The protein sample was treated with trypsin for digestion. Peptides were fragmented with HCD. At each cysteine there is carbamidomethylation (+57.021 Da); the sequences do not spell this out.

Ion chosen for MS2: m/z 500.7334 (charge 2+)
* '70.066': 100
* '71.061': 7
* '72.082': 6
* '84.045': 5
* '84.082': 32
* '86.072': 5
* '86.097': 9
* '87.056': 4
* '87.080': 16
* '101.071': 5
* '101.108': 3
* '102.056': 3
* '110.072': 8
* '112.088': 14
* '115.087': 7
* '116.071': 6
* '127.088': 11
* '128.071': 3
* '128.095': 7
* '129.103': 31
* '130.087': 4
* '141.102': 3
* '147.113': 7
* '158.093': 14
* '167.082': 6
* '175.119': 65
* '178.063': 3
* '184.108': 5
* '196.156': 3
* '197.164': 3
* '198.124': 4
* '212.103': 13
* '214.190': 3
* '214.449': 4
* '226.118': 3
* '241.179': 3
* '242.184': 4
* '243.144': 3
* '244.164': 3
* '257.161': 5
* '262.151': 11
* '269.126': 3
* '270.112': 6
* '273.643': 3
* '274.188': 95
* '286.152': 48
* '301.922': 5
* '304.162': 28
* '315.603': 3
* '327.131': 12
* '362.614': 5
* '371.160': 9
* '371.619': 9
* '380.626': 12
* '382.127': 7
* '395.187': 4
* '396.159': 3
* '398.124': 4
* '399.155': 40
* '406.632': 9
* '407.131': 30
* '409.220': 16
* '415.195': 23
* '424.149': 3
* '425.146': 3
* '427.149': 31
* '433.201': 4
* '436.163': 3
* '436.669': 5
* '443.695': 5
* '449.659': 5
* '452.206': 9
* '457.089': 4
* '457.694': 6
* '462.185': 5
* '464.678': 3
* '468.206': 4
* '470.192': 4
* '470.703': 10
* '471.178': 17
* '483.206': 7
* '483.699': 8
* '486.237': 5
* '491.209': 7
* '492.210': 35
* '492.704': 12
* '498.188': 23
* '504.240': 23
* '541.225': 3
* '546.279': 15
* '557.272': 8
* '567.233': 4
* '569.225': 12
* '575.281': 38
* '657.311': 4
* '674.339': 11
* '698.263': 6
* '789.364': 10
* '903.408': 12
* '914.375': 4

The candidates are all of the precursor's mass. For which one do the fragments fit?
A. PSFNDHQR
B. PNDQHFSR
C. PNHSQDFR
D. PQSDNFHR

It's B: PNDQHFSR. Matched b and y ion counts: 3 for A, 12 for B, 6 for C and 4 for D.

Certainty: confident, 99%
Peak annotations: 175.119 y1, 262.151 y2, 409.220 y3, 546.279 y4, 273.643 y4^2, 674.339 y5, 789.364 y6, 395.187 y6^2, 903.408 y7, 452.206 y7^2, 212.103 b2, 327.131 b3, 158.093 y1-NH3, 657.311 y5-NH3, 443.695 y7-NH3^2, 184.108 a2, 70.066 imm(P), 84.045 imm(Q-NH3), 87.056 imm(N), 101.071 imm(Q), 110.072 imm(H), 112.088 imm(R-NH3)